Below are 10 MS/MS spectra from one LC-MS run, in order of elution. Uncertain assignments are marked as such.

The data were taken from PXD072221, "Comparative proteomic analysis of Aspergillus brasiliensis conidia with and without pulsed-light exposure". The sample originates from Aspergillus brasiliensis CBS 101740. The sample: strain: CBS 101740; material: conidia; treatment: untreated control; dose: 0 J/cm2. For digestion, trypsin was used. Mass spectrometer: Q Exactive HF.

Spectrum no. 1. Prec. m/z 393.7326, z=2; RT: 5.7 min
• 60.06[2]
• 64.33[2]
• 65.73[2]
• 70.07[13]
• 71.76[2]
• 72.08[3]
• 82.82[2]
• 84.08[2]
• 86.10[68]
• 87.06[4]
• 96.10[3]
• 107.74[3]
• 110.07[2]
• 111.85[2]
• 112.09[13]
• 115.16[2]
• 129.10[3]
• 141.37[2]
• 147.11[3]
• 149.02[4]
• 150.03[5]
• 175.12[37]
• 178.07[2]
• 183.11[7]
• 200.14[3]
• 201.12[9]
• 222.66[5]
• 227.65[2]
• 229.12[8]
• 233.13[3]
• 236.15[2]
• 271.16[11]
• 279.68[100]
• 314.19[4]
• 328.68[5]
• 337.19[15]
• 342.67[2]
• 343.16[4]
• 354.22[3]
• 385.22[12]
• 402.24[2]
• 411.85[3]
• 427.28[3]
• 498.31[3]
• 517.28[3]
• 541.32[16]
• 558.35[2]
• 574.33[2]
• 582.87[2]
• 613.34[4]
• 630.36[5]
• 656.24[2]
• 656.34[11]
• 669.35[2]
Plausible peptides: no confident match

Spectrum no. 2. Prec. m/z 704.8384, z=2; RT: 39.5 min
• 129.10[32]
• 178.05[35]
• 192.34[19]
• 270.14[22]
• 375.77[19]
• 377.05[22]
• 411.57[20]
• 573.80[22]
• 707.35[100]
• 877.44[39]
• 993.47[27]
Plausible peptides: {"SSLEDGLPQSGYR": 0.60, "anything else": 0.40}
Peaks accounted for: 707.35 (y6), 877.44 (y8 +GL), 270.14 (b3-H2O)

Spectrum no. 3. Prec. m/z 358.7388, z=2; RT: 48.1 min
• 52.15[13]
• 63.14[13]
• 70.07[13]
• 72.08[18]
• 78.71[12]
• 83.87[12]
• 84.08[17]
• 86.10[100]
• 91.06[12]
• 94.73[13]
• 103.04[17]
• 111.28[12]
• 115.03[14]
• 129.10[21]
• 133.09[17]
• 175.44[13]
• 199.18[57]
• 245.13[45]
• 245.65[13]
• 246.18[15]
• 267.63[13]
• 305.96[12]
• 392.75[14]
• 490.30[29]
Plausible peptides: unknown

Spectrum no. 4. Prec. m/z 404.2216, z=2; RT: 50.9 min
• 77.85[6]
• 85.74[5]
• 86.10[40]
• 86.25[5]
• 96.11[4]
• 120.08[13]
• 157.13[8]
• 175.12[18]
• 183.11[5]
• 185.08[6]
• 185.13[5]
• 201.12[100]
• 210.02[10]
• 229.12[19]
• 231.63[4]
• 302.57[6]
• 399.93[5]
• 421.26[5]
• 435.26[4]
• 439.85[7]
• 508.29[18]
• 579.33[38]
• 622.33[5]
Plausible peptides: {"DLASFVR": 0.75, "anything else": 0.25}
Peaks accounted for: 175.12 (y1 +R), 421.26 (y3 +FV), 508.29 (y4 +S), 579.33 (y5 +A), 229.12 (b2 +DL), 201.12 (a2), 157.13 (LA-CO internal), 185.13 (LA internal), 86.10 (imm L/I), 120.08 (imm F)

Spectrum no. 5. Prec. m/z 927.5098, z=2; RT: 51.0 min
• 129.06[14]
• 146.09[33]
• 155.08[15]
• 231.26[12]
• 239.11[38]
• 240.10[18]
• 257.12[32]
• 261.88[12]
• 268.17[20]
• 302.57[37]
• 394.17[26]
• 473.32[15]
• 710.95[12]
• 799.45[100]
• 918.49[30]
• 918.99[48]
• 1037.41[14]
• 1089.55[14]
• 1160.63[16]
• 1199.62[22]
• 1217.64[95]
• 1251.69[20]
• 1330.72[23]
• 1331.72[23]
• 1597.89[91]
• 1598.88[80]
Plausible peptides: {"QQPGLLGTTENELGLRK": 0.90}
Cleavages seen: 5 of 16
From protein: Formate dehydrogenase (ASPBRDRAFT_132104, A0A1L9UBY3)
Protein's organism: Aspergillus brasiliensis
Peaks accounted for: 473.32 (y4), 1160.63 (y10), 1217.64 (y11 +G), 1330.72 (y12 +L), 1597.89 (y15 +PGL), 799.45 (y15++), 257.12 (b2 +QQ), 1199.62 (y11-H2O), 239.11 (b2-H2O), 240.10 (b2-NH3), 394.17 (b4-NH3), 918.49 (precursor-H2O++), 918.99 (precursor-NH3++), 155.08 (PG internal), 268.17 (PGL internal), 1331.72 (y12 M+1)

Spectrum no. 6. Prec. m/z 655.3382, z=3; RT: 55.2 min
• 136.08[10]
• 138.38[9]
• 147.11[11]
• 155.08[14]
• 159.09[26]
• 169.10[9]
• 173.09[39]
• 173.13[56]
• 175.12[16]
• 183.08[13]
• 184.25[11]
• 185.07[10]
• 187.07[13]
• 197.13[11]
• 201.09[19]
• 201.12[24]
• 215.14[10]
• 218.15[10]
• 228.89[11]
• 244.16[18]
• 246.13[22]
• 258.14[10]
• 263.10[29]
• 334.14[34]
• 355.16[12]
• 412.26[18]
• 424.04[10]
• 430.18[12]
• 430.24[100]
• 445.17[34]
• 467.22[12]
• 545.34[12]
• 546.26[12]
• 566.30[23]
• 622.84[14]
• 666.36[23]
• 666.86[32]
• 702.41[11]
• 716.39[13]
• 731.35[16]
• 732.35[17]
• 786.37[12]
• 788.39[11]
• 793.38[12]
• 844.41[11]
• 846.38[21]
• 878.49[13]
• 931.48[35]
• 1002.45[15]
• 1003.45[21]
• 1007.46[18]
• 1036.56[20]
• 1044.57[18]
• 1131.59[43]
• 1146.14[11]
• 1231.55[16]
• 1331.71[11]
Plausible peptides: {"EAFDAVSISINDKELNAK": 0.99}
Cleavages seen: 9 of 17
From protein: leucine--tRNA ligase (ASPBRDRAFT_120956, A0A1L9UNT7)
Protein's organism: Aspergillus brasiliensis
Peaks accounted for: 147.11 (y1 +K), 218.15 (y2 +A), 702.41 (y6), 931.48 (y8 +ND), 1044.57 (y9 +I), 1131.59 (y10 +S), 566.30 (y10++), 622.84 (y11++ +I), 1331.71 (y12 +S), 666.36 (y12++), 201.09 (b2 +EA), 201.12 (y2-NH3), 183.08 (b2-H2O), 445.17 (b4-H2O), 173.09 (a2), 258.14 (AVS internal), 334.14 (AFD internal), 666.86 (y12++ M+1)

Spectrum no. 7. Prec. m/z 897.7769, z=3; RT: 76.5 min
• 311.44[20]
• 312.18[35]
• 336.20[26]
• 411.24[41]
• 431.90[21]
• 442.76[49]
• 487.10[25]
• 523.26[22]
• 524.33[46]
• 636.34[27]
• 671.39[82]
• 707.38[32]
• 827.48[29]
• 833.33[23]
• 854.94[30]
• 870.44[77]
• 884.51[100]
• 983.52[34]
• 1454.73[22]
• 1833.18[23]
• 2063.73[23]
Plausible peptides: unidentified

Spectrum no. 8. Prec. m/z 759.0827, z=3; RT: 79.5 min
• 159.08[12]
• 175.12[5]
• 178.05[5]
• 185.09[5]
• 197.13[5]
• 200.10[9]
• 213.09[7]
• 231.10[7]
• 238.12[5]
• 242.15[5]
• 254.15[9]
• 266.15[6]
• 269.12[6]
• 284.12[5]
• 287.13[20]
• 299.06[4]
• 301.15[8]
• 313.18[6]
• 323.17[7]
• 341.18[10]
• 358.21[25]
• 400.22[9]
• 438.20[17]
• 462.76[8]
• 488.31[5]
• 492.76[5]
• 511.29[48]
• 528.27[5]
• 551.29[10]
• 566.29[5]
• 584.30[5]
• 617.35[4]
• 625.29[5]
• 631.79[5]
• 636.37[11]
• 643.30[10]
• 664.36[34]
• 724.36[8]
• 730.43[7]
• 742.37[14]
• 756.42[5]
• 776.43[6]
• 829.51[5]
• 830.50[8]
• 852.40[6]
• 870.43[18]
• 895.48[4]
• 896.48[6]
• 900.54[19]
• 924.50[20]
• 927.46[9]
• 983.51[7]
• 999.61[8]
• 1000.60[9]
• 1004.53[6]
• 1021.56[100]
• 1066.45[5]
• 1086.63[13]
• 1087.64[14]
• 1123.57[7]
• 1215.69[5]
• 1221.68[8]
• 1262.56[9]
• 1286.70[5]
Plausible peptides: unidentified

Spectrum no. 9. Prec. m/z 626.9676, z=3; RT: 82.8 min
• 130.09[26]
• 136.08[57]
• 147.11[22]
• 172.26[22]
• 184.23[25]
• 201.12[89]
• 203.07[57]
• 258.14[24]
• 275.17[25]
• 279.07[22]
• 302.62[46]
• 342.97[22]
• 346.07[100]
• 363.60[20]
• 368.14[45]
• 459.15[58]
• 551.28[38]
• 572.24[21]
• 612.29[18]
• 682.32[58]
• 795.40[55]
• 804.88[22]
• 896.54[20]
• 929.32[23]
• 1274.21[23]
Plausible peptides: no reliable match

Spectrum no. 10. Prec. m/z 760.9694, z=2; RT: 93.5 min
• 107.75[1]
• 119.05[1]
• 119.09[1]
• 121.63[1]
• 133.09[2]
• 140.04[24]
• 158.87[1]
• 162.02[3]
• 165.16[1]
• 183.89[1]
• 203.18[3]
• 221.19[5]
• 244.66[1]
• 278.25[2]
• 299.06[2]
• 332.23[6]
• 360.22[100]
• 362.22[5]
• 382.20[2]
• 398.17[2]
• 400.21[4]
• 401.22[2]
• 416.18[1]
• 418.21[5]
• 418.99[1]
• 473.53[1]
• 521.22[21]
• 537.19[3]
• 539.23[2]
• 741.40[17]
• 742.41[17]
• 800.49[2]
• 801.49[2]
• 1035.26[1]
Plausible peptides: no peptide assigned